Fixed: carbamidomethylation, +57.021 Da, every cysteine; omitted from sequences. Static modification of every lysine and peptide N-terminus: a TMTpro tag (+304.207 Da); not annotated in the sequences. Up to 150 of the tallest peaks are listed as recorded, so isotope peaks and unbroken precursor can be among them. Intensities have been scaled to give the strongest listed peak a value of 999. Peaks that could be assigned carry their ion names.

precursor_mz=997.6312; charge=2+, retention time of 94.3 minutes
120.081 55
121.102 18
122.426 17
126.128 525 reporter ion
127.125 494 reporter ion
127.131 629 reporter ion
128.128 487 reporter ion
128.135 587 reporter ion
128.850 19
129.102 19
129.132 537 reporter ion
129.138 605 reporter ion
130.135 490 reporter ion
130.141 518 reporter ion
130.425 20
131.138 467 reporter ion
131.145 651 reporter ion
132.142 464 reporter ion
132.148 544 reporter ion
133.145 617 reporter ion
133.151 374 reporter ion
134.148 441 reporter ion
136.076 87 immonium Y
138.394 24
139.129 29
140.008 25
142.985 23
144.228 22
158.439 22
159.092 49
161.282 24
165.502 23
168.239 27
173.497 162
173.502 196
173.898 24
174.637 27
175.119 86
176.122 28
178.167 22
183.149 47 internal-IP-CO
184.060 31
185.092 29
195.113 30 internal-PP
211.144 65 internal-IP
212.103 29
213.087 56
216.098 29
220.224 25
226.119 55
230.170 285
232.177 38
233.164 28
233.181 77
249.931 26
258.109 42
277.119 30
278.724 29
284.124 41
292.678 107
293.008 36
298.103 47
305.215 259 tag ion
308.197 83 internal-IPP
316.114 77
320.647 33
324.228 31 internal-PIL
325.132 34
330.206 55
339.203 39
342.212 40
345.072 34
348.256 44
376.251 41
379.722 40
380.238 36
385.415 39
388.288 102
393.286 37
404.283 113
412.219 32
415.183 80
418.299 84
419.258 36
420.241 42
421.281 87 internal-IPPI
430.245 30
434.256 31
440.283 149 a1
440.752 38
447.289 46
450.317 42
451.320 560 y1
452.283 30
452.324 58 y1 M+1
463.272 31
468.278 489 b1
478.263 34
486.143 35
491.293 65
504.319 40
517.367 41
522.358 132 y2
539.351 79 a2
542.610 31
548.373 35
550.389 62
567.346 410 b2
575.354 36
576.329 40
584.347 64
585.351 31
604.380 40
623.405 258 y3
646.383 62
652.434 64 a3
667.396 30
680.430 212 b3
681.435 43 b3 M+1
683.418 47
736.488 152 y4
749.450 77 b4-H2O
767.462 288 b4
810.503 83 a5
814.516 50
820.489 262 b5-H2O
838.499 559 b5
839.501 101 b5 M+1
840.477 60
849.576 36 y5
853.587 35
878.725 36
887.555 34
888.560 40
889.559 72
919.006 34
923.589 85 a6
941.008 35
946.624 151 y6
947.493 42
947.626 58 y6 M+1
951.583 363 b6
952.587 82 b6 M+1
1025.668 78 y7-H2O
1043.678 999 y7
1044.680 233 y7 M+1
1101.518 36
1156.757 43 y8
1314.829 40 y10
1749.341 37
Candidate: YVISAIPPILTAK, 99%
Formula: C83[13C]14H162N16[15N]4O23
Theoretical neutral mass: 1993.2473 Da
Mass error: +0.3 ppm
Matched intensity: 77%
Backbone bonds with an ion: 12 of 12
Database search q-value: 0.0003
Protein's organism: Rattus norvegicus
Measured neutral mass: 1993.248 Da
Residues whose order the peaks leave open: none

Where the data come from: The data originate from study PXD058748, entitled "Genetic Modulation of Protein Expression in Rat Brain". Source organism: Rattus norvegicus. Proteolysis: trypsin. Fragmentation was carried out by HCD, with Orbitrap Fusion as the instrument.